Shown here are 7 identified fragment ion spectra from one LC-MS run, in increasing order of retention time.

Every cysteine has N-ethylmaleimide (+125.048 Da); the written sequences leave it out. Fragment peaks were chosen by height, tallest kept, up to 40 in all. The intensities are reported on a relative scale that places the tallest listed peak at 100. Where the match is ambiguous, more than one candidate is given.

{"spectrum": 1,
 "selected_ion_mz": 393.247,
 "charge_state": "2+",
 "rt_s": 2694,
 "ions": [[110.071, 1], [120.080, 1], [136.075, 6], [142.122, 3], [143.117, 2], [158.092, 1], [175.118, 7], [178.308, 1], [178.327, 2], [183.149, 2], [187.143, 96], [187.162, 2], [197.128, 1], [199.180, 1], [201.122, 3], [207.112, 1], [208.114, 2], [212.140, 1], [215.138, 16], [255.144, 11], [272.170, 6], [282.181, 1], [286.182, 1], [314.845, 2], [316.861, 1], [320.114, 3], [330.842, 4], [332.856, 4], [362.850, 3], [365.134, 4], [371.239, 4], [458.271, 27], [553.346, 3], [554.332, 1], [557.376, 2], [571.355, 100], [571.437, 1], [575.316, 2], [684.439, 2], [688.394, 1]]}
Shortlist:
1) TILSVPR | 99%
Modified residues: none
Formula: C35H64N10O10
Neutral mass: 784.479 Da
Order not fixed by the main ion series: none
Labelled peaks: y1-NH3 at 158.092, y1 at 175.118, a2 at 187.143, b2-H2O at 197.128, LS internal at 201.122, b2 at 215.138, y2-NH3 at 255.144, y2 at 272.170, y5++ at 286.182, y3 at 371.239, y4 at 458.271, y5-H2O at 553.346, y5-NH3 at 554.332, y5 at 571.355, y6 at 684.439

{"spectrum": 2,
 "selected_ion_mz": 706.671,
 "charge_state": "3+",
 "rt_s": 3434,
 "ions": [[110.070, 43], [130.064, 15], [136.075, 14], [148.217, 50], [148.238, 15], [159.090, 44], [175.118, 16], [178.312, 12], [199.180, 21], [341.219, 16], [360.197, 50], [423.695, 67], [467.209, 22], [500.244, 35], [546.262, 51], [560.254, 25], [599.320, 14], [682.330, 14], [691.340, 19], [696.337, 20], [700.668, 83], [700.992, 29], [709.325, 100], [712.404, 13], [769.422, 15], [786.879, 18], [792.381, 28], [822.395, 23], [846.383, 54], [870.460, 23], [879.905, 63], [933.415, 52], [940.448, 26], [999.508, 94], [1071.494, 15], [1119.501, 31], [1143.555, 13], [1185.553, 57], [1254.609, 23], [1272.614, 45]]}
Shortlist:
1) RVEDVLGTEWSHYADGQR | 99%
Modified residues: none
Formula: C91H136N28O31
Neutral mass: 2116.991 Da
Order not fixed by the main ion series: R1-D4, G16-Q17
Labelled peaks: Imm-H at 110.070, Imm-Y at 136.075, Imm-W at 159.090, y1 at 175.118, y3 at 360.197, y7++ at 423.695, y8++ at 467.209, b4 at 500.244, y5 at 546.262, y9++ at 560.254, b5 at 599.320, b12-H2O++ at 696.337, prec-H2O+++ at 700.668, prec-NH3+++ at 700.992, y6 at 709.325, b6 at 712.404, b7 at 769.422, b13++ at 786.879, b14++ at 822.395, y7 at 846.383, b8 at 870.460, b15++ at 879.905, y8 at 933.415, b9 at 999.508, y9 at 1119.501, b11-H2O at 1254.609, b11 at 1272.614

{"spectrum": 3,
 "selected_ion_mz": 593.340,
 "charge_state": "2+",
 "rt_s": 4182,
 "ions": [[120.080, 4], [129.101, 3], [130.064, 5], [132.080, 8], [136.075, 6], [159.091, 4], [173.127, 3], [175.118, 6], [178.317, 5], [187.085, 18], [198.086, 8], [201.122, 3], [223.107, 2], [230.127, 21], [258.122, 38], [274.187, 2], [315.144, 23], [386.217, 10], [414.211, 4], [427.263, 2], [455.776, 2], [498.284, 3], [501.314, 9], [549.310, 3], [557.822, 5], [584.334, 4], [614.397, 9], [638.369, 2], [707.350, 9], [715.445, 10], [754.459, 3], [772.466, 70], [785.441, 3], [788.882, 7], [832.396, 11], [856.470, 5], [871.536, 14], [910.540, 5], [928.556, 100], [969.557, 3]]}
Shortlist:
1) AWGVGTINLVR | 99%
Modified residues: none
Formula: C54H88N16O14
Neutral mass: 1184.665 Da
Order not fixed by the main ion series: N8-L9
Labelled peaks: Imm-W at 159.091, y1 at 175.118, a2 at 230.127, b2 at 258.122, y2 at 274.187, b3 at 315.144, a4 at 386.217, b4 at 414.211, y8-H2O++ at 427.263, y9-H2O++ at 455.776, y4 at 501.314, y10-NH3++ at 549.310, y10++ at 557.822, prec-H2O++ at 584.334, y5 at 614.397, y6 at 715.445, y7-H2O at 754.459, y7 at 772.466, y8 at 871.536, y9-H2O at 910.540, y9 at 928.556

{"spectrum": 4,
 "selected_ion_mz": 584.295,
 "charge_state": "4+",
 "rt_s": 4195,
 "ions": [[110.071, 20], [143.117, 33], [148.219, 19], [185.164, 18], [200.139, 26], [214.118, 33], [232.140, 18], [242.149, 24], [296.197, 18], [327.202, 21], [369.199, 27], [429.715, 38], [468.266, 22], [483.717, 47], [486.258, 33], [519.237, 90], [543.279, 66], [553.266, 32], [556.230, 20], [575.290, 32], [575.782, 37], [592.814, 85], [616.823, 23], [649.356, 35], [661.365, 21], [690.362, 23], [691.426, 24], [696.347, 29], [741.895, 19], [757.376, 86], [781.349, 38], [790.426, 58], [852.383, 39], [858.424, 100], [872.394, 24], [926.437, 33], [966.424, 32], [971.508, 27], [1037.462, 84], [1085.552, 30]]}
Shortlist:
1) LDTHENAANAIVNLTGTMVHGR | 99%
Modified residues: none
Formula: C97H160N32O33S
Neutral mass: 2333.151 Da
Order not fixed by the main ion series: L1-A7, G16-M18, G21-R22
Labelled peaks: Imm-H at 110.071, VN internal at 214.118, y2 at 232.140, IVN internal at 327.202, y3 at 369.199, y8++ at 429.715, y4 at 468.266, b9++ at 483.717, y9++ at 486.258, b10++ at 519.237, y10++ at 543.279, b11++ at 575.782, y11++ at 592.814, y12++ at 649.356, y14++ at 741.895, y7 at 757.376, b7 at 781.349, b8 at 852.383, y8 at 858.424, b9 at 966.424, y9 at 971.508, b10 at 1037.462, y10 at 1085.552

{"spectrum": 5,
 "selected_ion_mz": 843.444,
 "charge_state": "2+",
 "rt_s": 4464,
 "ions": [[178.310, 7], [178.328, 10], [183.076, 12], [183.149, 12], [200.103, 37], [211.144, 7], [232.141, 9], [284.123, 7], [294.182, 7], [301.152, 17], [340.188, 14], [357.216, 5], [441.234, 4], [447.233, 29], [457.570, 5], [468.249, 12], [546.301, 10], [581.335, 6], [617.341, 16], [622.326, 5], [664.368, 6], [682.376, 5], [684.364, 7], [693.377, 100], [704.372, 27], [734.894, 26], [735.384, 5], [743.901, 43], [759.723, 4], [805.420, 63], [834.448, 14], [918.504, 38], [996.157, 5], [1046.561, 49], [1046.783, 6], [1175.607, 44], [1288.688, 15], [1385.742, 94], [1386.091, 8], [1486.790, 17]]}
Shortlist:
1) AQTPLEQLTSAVSQGR | 99%
Modified residues: none
Formula: C70H120N22O26
Neutral mass: 1684.873 Da
Order not fixed by the main ion series: A1-Q2, S13-Q14, G15-R16
Labelled peaks: b2-NH3 at 183.076, PL-CO internal at 183.149, b2 at 200.103, PL internal at 211.144, y2 at 232.141, b3-NH3 at 284.123, b3 at 301.152, PLE internal at 340.188, TPLE internal at 441.234, y4 at 447.233, PLEQ internal at 468.249, y5 at 546.301, PLEQL internal at 581.335, y6 at 617.341, b6-H2O at 622.326, PLEQLT internal at 682.376, y13-H2O++ at 684.364, y13++ at 693.377, y7 at 704.372, y14-H2O++ at 734.894, y14-NH3++ at 735.384, y14++ at 743.901, y8 at 805.420, prec-H2O++ at 834.448, y9 at 918.504, y10 at 1046.561, y11 at 1175.607, y12 at 1288.688, y13 at 1385.742, y14 at 1486.790

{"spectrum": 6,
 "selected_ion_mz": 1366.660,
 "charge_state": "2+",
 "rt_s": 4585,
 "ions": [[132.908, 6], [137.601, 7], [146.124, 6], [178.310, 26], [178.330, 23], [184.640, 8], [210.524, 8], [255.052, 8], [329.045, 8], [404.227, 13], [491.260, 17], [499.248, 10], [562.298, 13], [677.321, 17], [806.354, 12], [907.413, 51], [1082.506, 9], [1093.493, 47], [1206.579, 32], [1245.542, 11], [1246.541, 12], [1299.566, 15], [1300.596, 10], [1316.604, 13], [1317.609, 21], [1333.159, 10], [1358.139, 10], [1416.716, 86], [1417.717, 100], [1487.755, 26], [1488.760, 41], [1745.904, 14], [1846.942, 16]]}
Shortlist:
1) VASTSAANGQTEQAPLLWTEDASWAK | 90%
Modified residues: none
Formula: C119H182N32O42
Neutral mass: 2731.305 Da
Order not fixed by the main ion series: V1-Q13, P15-L16, W24-K26
Labelled peaks: y3 at 404.227, y4 at 491.260, b6-H2O at 499.248, y5 at 562.298, y6 at 677.321, y7 at 806.354, y8 at 907.413, y9 at 1093.493, y10 at 1206.579, b14-NH3 at 1299.566, b14 at 1316.604, prec-NH3++ at 1358.139, y12 at 1416.716, y12 isotope at 1417.717, y13 at 1487.755, y13 isotope at 1488.760

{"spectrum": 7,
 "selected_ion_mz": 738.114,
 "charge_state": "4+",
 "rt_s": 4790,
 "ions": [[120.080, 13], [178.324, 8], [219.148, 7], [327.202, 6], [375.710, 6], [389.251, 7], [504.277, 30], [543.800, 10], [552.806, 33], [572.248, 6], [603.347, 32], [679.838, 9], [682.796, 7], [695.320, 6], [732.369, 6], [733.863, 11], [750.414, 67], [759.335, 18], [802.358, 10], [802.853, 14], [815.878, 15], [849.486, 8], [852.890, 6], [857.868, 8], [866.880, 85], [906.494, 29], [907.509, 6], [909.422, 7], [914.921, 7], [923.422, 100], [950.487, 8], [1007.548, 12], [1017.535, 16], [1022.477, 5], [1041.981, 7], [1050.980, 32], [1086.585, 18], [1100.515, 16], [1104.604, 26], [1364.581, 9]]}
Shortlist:
1) GASPDDLAGGRHDDPAAELPTGVFVDLTR | 90%
Modified residues: none
Formula: C126H197N37O45
Protein's organism: Rhodotorula toruloides
Neutral mass: 2948.427 Da
Order not fixed by the main ion series: G1-D14, P15-A17, L27-R29
Labelled peaks: Imm-F at 120.080, y6++ at 375.710, y3 at 389.251, y4 at 504.277, y10-H2O++ at 543.800, y10++ at 552.806, y5 at 603.347, b14++ at 682.796, prec-NH3++++ at 733.863, y6 at 750.414, b17++ at 802.358, b17++ isotope at 802.853, y7 at 849.486, b18-H2O++ at 857.868, b18++ at 866.880, b19++ at 923.422, y9 at 1007.548, b21++ at 1022.477, b22-H2O++ at 1041.981, b22++ at 1050.980, y10-H2O at 1086.585, b23++ at 1100.515, y10 at 1104.604, b14 at 1364.581

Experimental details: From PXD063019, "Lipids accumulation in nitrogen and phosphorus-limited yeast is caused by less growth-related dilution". Organisms in this study: Yarrowia lipolytica and Rhodotorula toruloides. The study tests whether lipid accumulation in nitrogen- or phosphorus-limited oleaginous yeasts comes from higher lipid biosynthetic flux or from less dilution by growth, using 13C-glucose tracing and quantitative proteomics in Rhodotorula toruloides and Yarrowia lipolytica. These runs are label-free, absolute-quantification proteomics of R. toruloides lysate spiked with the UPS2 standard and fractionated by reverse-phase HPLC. Sample conditions: strain: IFO0880; material: cells; method: label-free data-dependent acquisition, Orbitrap Fusion Lumos. The protease used was trypsin. Spectra were acquired by HCD fragmentation.